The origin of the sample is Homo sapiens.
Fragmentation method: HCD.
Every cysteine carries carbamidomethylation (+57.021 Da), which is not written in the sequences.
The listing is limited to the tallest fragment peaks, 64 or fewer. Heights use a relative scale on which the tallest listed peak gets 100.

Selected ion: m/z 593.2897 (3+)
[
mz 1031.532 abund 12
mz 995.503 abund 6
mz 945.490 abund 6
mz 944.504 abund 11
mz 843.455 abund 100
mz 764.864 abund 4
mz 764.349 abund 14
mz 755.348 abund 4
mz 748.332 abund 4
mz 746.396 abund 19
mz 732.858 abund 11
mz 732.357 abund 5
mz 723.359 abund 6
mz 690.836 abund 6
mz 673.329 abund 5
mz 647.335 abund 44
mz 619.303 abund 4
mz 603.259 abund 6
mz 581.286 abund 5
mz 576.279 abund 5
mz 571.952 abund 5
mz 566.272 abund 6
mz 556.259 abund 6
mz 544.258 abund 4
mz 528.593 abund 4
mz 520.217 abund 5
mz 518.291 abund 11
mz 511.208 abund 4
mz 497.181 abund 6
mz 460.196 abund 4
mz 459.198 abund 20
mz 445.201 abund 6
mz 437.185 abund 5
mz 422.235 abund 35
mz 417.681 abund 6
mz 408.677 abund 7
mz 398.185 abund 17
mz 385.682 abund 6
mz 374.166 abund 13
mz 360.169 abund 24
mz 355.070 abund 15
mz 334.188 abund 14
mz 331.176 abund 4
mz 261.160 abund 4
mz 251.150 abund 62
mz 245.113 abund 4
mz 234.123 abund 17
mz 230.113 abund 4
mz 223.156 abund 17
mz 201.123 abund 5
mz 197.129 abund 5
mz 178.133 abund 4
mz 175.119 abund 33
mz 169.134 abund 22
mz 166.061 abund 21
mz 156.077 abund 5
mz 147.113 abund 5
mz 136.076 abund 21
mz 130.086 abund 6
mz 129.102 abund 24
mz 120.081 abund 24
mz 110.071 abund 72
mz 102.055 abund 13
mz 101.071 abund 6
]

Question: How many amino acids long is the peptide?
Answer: It contains 15 residues.

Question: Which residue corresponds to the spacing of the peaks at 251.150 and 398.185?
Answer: Taking the difference yields 147.035, in agreement with methionine (M) with oxidation, residue mass 147.035.

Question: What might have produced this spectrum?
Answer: LHM(ox)PDHSTPVEETLR (99%)

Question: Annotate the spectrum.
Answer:
ion	m/z
y(1)	175.119
y(4)	518.291
y(5)	647.335
y(6)	746.396
y(7)	843.455
y(7)(2+)	422.235
y(8)	944.504
y(9)	1031.532
y(12)(2+)	690.836
y(13)(2+)	764.349
b(2)	251.150
b(3)	398.185
b(6)(2+)	374.166
b(7)(2+)	417.681
b(10)(2+)	566.272
y(10)-17(2+)	576.279
y(13)-64(2+)	732.357
y(13)-18(2+)	755.348
b(3)-64	334.188
b(7)-18(2+)	408.677
b(8)-18(2+)	459.198
a(2)	223.156
precursor-64(3+)	571.952
internal PV-28	169.134
internal PV	197.129
internal HM(ox)PD	497.181
internal PVEET	556.259
immonium E	102.055
immonium H	110.071